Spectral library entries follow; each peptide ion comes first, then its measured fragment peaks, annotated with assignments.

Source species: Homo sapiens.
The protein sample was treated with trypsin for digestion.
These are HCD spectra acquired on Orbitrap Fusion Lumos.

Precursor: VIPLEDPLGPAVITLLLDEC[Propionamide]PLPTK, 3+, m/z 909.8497
[169.134,10]  [183.149,15]  [185.164,23][a2]  [197.128,14]  [211.144,21]  [213.159,12][b2]
[230.114,10]  [273.108,13]  [280.166,17]  [284.161,11]  [298.177,21]  [301.151,20]
[328.114,12]  [329.146,11]  [340.187,13][internal PLE]  [345.214,100][y3]  [386.195,16]  [393.250,14]
[436.198,24]  [441.199,23]  [442.228,13]  [445.734,14]  [455.214,30][internal PLED]  [495.270,38]
[551.813,12]  [555.352,31][y5]  [593.331,37]  [602.338,21]  [636.315,21]  [649.869,15]
[650.372,24]  [665.343,15]  [702.852,11]  [707.352,14]  [722.372,23]  [729.401,21][y6]
[756.449,10]  [835.405,14]  [858.441,24][y7]  [890.462,25]  [907.980,12]  [950.445,13]
[973.467,71][y8]  [989.528,34]  [1007.457,47]  [1086.553,72][y9]  [1102.611,22][b11]  [1103.601,11]
[1120.546,15]  [1185.651,26]  [1199.633,40][y10]  [1201.654,29]  [1203.663,16]  [1207.571,23]
[1298.689,11]  [1312.718,12][y11]  [1313.709,12]  [1314.731,12][y24²⁺]  [1316.738,13]  [1389.665,15]
[1403.693,54]  [1413.762,20][y12]  [1527.857,11]  [1813.942,10]
Confidence: good, 90%

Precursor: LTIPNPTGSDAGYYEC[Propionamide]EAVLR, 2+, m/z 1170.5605
[167.081,9]  [171.113,4][internal AV]  [175.119,15][y1]  [178.196,17]  [184.108,17][internal PN-CO]  [187.144,5][a2]
[195.078,4]  [197.129,8][b2-H2O]  [199.108,4][internal PT]  [212.103,53][internal PN]  [215.139,15][b2]  [227.053,4]
[288.204,14][y2]  [310.214,16][b3-H2O]  [365.186,5]  [374.243,6]  [393.178,7]  [410.202,5]
[458.192,15][internal PTGSD]  [458.313,10][y4]  [554.259,5][internal PNPTGS]  [587.353,5][y5]  [669.286,5]  [749.323,5]
[761.402,20][y6]  [762.415,6]  [852.898,7][y15²⁺]  [890.449,20][y7]  [891.439,6]  [892.408,15][y16-H2O²⁺]
[901.416,100][y16²⁺]  [949.420,7][y17-H2O²⁺]  [958.434,9][y17²⁺]  [989.466,6]  [997.964,13][y18-H2O²⁺]  [1006.965,73][y18²⁺]
[1040.449,10]  [1053.512,43][y8]  [1063.497,8][y19²⁺]  [1064.007,12][y19²⁺ M+1]  [1105.998,8]  [1140.038,9]
[1148.043,13]  [1161.557,15][precursor-H2O²⁺]  [1216.568,18][y9]  [1273.602,57][y10]  [1344.637,57][y11]  [1351.598,5]
[1459.661,31][y12]  [1546.698,22][y13]  [1547.739,8]  [1594.706,5]  [1603.721,65][y14]  [1704.771,24][y15]
[1721.751,6]  [1724.779,7]  [1783.793,11][y16-H2O]  [1801.822,88][y16]  [1803.763,9]  [1915.861,13][y17]
[1926.862,11]
Confidence: good, 90%